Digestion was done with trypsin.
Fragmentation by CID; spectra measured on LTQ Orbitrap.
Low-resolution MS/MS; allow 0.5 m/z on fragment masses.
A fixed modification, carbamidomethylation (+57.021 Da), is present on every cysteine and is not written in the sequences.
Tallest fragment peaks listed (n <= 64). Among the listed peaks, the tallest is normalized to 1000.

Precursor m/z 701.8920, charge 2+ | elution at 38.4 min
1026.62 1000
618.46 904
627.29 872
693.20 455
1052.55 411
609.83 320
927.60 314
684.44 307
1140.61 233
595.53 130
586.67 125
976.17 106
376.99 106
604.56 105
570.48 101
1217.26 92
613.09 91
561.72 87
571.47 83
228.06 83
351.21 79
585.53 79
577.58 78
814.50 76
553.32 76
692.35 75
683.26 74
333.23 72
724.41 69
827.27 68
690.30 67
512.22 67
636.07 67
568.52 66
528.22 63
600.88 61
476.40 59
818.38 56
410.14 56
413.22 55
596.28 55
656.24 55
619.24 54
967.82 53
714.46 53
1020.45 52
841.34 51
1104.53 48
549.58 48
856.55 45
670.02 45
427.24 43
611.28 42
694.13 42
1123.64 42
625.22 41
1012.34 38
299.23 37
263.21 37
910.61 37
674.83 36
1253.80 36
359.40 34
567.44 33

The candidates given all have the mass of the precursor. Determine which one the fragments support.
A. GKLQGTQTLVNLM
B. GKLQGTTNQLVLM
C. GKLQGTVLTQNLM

Selected: A, GKLQGTQTLVNLM.

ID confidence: 99%
Fragment ions:
b10: 1026.62
b12^2: 627.29
prec-H2O^2: 693.20
b9: 927.60
b11: 1140.61
y3: 376.99
b8: 814.50
y6: 690.30
y4: 476.40
y7: 818.38
b4-NH3: 410.14
y10: 1104.53
b4: 427.24
b11-NH3: 1123.64
b3: 299.23
y2: 263.21
b9-NH3: 910.61
b12: 1253.80
b6-H2O: 567.44